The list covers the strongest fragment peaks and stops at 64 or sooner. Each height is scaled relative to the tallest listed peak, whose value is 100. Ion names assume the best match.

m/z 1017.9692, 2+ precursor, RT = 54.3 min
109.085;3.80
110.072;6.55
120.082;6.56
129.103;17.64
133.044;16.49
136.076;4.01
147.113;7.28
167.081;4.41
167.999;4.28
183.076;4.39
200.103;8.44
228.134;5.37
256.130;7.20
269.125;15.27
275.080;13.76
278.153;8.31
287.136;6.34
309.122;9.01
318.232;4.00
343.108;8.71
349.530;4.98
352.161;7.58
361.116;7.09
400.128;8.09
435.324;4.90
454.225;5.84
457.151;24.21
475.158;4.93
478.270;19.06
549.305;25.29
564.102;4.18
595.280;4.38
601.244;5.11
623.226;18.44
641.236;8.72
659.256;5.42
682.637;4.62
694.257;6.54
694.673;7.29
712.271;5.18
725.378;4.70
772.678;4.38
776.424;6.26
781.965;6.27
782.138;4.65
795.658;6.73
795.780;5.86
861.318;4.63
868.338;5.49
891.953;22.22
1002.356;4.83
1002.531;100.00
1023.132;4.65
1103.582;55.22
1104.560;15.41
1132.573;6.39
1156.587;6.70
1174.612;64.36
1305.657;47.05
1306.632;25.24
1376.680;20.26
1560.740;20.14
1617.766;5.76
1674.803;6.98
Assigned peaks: 147.113 -> y1 +K; 278.153 -> y2 +M; 478.270 -> y4 +SL; 549.305 -> y5 +A; 776.424 -> y7 +NL; 1002.531 -> y9 +PE; 1103.582 -> y10 +T; 1174.612 -> y11 +A; 1305.657 -> y12 +M; 1376.680 -> y13 +A; 1617.766 -> y16 +GPS; 1674.803 -> y17 +G; 361.116 -> b3 +EAC[Carbamidomethyl]; 475.158 -> b5 +GG; 659.256 -> b7 +PS; 861.318 -> b9 +AM; 129.103 -> y1-18; 1156.587 -> y11-18; 183.076 -> b2-18; 343.108 -> b3-18; 400.128 -> b4-18; 457.151 -> b5-18; 641.236 -> b7-18; 712.271 -> b8-18; 228.134 -> int(NL); 256.130 -> int(PSA); 275.080 -> int(C[Carbamidomethyl]GG); 133.044 -> imm(C(cam))
Top candidate: EAC[Carbamidomethyl]GGPSAMATPENLASLMK (near certain)
Modified residues: carbamidomethylation on C3 | Chemical formula: C83H139N23O30S3 | Theoretical neutral mass: 2033.9220 Da | Intensity explained: 64% | Bond coverage: 13 of 19 | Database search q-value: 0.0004 | Observed mass: 2033.924 Da

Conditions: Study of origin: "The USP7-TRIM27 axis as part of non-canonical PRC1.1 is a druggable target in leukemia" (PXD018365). Organism(s): Homo sapiens. GFP-Trap pull-downs from K562 nuclear extracts; short NuPAGE run, single-slice in-gel trypsin digestion; nano-LC C18 (50 cm) 90 min gradient on Q Exactive Plus, data-dependent top-10 HCD; MaxQuant LFQ/iBAQ. Peptides were produced with trypsin as the protease. MS/MS fragmentation: HCD.